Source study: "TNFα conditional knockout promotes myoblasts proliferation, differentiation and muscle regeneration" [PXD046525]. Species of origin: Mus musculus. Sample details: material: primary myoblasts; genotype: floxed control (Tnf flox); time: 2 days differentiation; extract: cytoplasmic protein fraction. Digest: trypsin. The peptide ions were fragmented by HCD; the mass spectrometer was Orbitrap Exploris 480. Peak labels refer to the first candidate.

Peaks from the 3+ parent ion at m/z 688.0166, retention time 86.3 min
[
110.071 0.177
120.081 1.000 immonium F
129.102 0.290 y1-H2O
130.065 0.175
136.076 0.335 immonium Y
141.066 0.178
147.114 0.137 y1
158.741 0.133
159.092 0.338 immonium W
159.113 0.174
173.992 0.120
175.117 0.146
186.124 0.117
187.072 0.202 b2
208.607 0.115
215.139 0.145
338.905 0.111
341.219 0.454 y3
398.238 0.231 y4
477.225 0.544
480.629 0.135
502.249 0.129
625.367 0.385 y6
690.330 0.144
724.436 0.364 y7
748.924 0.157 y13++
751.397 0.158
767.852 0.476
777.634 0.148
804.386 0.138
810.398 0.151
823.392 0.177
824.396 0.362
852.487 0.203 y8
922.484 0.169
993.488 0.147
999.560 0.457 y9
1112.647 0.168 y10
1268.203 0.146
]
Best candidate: ADSEYPTWLFQVNLGPPK
How sure: 0.99
Could also be: none close
Mods: none
Formula: C97H140N22O28
Calculated mass: 2061.0207 Da
Bond coverage: 10 of 17
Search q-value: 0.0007
Taxon: Mus musculus
Stretches of unproven order: A1-D2, S3-Y5, P6-W8, N13-L14